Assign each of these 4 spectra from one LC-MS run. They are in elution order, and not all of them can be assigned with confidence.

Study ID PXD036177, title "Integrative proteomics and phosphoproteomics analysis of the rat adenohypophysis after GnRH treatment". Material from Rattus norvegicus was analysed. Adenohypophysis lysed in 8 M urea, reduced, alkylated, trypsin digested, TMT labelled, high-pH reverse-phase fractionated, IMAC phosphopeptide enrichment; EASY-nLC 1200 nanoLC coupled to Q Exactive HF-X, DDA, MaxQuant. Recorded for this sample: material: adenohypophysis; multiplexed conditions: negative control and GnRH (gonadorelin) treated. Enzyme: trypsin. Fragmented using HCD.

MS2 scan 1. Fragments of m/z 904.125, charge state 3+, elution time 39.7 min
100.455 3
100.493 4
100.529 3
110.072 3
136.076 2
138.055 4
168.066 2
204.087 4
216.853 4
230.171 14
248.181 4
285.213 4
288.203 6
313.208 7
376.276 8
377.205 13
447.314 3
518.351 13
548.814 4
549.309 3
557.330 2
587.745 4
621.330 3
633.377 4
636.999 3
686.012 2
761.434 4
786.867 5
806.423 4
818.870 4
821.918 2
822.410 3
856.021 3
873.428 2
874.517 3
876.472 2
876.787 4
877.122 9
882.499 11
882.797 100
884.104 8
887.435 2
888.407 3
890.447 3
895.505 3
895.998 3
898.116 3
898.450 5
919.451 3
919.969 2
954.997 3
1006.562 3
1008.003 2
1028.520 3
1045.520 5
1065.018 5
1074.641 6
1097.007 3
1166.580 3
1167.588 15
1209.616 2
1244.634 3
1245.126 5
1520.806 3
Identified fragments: 376.276 (y1 +K[TMT6plex]), 447.314 (y2 +A), 518.351 (y3 +A), 633.377 (y4 +D), 761.434 (y5 +Q), 874.517 (y6 +L), 1074.641 (y8 +SL), 821.918 (y14^2), 890.447 (y15^2 +H), 1045.520 (y18^2 +PVN), 1167.588 (y20^2 +PF), 377.205 (b1 +[TMT6plex]-M[Oxidation]), 621.330 (b3 +PF), 818.870 (b13^2), 1097.007 (b18^2), 557.330 (b3-CH4SO), 882.797 (p-CH4SO^3), 898.116 (p-H2O^3), 898.450 (p-NH3^3), 110.072 (Imm-H), 230.171 (cleaved tag)
Best hit: [TMT6plex]-M[Oxidation]PFPVNHGASSEDSLLQDAAK[TMT6plex] and a sodium ion in place of a proton (+21.982 Da), position not fixed by the fragments
Estimated confidence: strong, 90%
Protein: Ubiquitin carboxyl-terminal hydrolase isozyme L1 (Uchl1, Q00981)

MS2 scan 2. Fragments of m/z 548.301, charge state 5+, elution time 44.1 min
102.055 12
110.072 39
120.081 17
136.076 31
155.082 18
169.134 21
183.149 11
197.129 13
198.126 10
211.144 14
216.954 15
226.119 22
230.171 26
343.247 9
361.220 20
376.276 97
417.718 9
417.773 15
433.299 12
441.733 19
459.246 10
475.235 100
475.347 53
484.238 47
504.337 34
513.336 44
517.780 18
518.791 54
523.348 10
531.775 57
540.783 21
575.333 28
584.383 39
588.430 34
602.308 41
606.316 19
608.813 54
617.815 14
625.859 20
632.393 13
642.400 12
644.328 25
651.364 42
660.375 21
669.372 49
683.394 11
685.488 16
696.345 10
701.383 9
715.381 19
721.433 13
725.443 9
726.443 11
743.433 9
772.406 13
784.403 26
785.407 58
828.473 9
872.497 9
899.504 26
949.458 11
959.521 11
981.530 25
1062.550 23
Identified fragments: none
Best hit: no reliable match

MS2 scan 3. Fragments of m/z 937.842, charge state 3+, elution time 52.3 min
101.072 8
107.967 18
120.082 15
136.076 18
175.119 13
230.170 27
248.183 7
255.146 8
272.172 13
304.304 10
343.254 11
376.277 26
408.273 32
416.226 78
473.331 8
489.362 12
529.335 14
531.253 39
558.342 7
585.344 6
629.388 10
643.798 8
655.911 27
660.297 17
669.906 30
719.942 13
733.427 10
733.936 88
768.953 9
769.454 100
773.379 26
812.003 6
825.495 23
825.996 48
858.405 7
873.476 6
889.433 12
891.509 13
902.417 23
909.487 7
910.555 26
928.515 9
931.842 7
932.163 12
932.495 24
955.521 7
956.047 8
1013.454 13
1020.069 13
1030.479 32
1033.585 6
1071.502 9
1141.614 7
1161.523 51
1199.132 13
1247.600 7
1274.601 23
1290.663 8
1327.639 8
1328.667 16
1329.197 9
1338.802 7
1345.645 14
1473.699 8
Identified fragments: 175.119 (y1 +R), 272.172 (y2 +P), 416.226 (y4 +GS), 531.253 (y5 +D), 660.297 (y6 +E), 773.379 (y7 +L), 902.417 (y8 +E), 1030.479 (y9 +Q), 1161.523 (y10 +M), 1274.601 (y11 +L), 1345.645 (y12 +A), 1473.699 (y13 +Q), 343.254 (b1 +[TMT6plex]-L), 408.273 (b3^2 +K[TMT6plex]D), 529.335 (b5^2 +LE), 1338.802 (b8 +E[Dehydrated]GI), 669.906 (b8^2), 733.936 (b9^2 +Q), 769.454 (b10^2 +A), 825.996 (b11^2 +L), 891.509 (b12^2 +M), 1020.069 (b14^2 +QE), 255.146 (y2-NH3), 1013.454 (y9-NH3), 1327.639 (y12-H2O), 931.842 (p-H2O^3), 932.163 (p-NH3^3), 101.072 (Imm-Q), 230.170 (cleaved tag), 932.495 (p-NH3^3 13C)
Best hit: [TMT6plex]-LK[TMT6plex]DLEE[Dehydrated]GIQALMQELEDGSPR
Estimated confidence: moderate, 80%
Also possible: [TMT6plex]-LK[TMT6plex]DLE[Dehydrated]EGIQALMQELEDGSPR (very weak, 5%); anything else (very weak, 15%)
Protein: Somatotropin (Gh1, P01244)

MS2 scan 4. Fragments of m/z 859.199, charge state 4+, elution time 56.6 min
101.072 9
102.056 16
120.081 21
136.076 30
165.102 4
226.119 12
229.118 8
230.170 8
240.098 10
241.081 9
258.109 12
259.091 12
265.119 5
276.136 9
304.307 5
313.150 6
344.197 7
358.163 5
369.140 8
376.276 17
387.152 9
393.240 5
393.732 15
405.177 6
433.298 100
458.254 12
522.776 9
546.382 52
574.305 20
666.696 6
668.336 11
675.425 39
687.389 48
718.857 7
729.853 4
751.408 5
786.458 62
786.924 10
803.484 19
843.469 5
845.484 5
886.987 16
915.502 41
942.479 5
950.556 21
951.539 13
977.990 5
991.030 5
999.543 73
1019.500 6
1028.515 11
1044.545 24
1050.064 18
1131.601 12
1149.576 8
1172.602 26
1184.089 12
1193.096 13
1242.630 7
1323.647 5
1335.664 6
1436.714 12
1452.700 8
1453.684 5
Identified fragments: 376.276 (y1 +K[TMT6plex]), 433.298 (y2 +G), 546.382 (y3 +L), 675.425 (y4 +E), 803.484 (y5 +Q), 950.556 (y6 +F), 751.408 (y11^2), 786.924 (y12^2 +A), 843.469 (y13^2 +L), 886.987 (y14^2 +S), 999.543 (y16^2 +PQ), 1050.064 (y17^2 +T), 1131.601 (y18^2 +Y), 574.305 (b3 +[TMT6plex]-TNE), 687.389 (b4 +I), 786.458 (b5 +V), 915.502 (b6 +E), 1044.545 (b7 +E), 1172.602 (b8 +Q), 1335.664 (b9 +Y), 1436.714 (b10 +T), 393.240 (y5-H2O^2), 393.732 (y5-NH3^2), 991.030 (y16-NH3^2), 226.119 (int. PQ), 229.118 (int. VE), 240.098 (int. EQ-H2O), 241.081 (int. EE-H2O), 258.109 (int. EQ), 259.091 (int. EE), 265.119 (int. YT), 276.136 (int. FQ), 313.150 (int. PQS), 358.163 (int. VEE), 369.140 (int. EEQ-H2O), 387.152 (int. EEQ), 405.177 (int. FQE), 101.072 (Imm-Q), 102.056 (Imm-E), 120.081 (Imm-F), 136.076 (Imm-Y), 230.170 (cleaved tag)
Best hit: [TMT6plex]-TNEIVEEQYTPQSLATLESVFQELGK[TMT6plex] plus a sodium ion in place of a proton (+21.982 Da), site not determined
Estimated confidence: strong, 90%